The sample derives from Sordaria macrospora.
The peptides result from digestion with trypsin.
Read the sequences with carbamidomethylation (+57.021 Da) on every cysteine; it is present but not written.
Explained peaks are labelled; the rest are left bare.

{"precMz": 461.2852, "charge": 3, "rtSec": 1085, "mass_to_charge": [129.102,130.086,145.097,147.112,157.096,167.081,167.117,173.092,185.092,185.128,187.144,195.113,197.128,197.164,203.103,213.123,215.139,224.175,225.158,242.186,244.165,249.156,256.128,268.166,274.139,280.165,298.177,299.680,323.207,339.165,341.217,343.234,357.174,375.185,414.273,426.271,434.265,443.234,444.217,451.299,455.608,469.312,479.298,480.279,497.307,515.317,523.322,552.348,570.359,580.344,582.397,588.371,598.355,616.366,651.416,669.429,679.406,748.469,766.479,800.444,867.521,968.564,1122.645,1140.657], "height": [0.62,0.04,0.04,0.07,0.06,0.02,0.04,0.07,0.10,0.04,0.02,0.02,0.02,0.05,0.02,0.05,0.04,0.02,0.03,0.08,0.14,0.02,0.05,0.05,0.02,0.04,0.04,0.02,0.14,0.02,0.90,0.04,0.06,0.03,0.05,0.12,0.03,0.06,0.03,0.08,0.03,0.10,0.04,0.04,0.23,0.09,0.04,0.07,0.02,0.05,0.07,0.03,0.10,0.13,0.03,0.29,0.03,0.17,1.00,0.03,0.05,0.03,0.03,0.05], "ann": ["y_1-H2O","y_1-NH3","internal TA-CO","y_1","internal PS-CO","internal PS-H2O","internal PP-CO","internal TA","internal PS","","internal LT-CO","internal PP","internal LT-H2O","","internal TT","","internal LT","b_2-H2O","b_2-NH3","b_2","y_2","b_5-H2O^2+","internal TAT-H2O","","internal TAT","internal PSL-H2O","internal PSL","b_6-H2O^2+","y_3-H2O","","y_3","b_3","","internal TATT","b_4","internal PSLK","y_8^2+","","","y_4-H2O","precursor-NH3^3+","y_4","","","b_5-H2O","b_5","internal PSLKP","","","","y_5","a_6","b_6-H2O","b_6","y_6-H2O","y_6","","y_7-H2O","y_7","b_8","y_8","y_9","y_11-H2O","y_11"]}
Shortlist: {"KLTATTPSLKPPK": "secure, 99%"}
PTMs: none
Molecular formula: C63H112N16O18
Precursor mass error: -0.2 ppm
Matched intensity: 90%
Organism: Sordaria macrospora